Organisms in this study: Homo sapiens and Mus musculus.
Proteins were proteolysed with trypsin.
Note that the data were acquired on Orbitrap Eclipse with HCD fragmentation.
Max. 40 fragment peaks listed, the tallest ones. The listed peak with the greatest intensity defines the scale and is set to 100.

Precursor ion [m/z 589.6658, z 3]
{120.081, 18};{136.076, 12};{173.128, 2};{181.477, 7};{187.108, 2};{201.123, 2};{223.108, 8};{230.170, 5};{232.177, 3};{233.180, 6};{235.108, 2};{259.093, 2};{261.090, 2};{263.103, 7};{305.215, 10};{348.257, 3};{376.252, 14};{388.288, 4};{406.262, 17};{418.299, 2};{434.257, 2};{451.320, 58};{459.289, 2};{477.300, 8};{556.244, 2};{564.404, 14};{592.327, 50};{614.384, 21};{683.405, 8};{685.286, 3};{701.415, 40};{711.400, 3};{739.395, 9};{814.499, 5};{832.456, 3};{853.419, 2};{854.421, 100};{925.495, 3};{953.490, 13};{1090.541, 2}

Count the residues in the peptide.
Peptide length = 10 residues.

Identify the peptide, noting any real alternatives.
[TMTpro]-ATDFDVLSYK[TMTpro]
Reliability: 0.99

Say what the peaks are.
m/z 854.421: b5
m/z 451.320: y1
m/z 592.327: b3
m/z 701.415: y3
m/z 614.384: y2
m/z 120.081: immonium F
m/z 376.252: b1
m/z 953.490: b6
m/z 136.076: immonium Y
m/z 305.215: whole tag
m/z 739.395: b4
m/z 683.405: y3-H2O
m/z 477.300: b2
m/z 263.103: int(DF)
m/z 814.499: y4
m/z 711.400: a4
m/z 348.257: a1
m/z 925.495: a6
m/z 173.128: int(LS-CO)
m/z 201.123: int(LS)
m/z 235.108: int(DF-CO)
m/z 459.289: b2-H2O

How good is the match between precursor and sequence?
Computed m/z 589.6655, giving +0.5 ppm error.

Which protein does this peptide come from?
Phosphatidylinositol-3-phosphatase SAC1 (SACM1L, Q9NTJ5, Homo sapiens), residues 92 to 101 (not unique: other genes encoding it, 1).

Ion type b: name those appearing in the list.
b1, b2, b3, b4, b5 and b6.